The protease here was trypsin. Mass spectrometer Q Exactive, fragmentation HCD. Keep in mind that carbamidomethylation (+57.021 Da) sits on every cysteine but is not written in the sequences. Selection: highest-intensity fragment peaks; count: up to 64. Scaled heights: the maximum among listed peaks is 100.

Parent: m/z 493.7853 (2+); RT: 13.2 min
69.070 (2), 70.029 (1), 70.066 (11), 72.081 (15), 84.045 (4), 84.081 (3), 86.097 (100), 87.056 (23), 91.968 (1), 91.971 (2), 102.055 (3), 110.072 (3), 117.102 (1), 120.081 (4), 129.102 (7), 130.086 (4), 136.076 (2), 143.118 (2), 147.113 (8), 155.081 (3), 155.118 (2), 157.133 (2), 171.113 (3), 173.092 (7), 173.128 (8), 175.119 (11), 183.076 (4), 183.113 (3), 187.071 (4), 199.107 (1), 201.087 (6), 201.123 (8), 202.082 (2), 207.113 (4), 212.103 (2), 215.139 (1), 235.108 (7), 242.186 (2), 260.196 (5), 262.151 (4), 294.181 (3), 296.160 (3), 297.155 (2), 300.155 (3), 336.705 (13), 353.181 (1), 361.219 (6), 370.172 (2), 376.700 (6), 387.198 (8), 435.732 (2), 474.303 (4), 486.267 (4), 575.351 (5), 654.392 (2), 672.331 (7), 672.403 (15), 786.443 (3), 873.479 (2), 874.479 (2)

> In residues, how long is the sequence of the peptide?
Number of residues: 9.

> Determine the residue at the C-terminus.
Arginine, written R.

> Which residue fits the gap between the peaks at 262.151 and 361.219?
The spacing of 99.068 matches valine (V), whose residue mass is 99.068.

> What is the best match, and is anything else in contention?
ISNPTIVSR
ID confidence: 99%

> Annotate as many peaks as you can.
immonium P	70.066
immonium V	72.081
immonium L/I	86.097
immonium N	87.056
internal-PT-CO	171.113
a2	173.128
y1	175.119
b2-H2O	183.113
internal-PT	199.107
b2	201.123
internal-SN	202.082
internal-NP	212.103
internal-TI	215.139
y2	262.151
b3-H2O	297.155
y6++	336.705
y3	361.219
y4	474.303
y5	575.351
y6-H2O	654.392
y6	672.403
y7	786.443
y8	873.479

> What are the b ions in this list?
b2.